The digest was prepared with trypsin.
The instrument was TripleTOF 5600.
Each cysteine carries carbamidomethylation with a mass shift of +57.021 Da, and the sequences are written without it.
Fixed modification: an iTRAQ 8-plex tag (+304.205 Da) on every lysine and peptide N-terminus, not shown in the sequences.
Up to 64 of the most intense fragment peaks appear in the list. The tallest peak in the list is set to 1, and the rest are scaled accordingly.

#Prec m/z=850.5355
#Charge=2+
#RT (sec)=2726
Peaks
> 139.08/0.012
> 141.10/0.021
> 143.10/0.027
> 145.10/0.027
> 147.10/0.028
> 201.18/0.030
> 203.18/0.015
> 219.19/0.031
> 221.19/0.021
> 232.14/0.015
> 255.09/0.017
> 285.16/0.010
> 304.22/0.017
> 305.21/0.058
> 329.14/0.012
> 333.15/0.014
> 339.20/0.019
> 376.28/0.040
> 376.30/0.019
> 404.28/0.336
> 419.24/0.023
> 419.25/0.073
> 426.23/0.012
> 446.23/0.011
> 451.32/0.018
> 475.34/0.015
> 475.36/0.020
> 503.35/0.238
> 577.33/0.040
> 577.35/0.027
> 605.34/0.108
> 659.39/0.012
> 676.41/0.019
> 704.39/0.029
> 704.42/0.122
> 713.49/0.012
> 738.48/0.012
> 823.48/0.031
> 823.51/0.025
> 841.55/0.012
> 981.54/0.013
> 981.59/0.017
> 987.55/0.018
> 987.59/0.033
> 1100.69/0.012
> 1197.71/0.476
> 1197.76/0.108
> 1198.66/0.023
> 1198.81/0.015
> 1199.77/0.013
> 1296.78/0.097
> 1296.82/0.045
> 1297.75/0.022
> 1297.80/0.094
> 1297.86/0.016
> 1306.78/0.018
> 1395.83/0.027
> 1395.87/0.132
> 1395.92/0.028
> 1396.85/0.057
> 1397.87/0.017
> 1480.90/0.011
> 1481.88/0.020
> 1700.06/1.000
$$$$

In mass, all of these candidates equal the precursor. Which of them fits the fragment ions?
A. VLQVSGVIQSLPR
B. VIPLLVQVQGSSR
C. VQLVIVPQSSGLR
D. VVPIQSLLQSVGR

D, peptide VVPIQSLLQSVGR. Matched fragment ions of the b and y series: 4 for A, 2 for B, 2 for C and 9 for D.

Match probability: 99%
Identified fragments: 232.14 [y2] | 659.39 [y6] | 987.55 [y9] | 1197.71 [y11] | 1296.78 [y12] | 404.28 [b1] | 503.35 [b2] | 713.49 [b4] | 841.55 [b5] | 376.28 [a1] | 475.36 [a2] | 339.20 [int PIQ]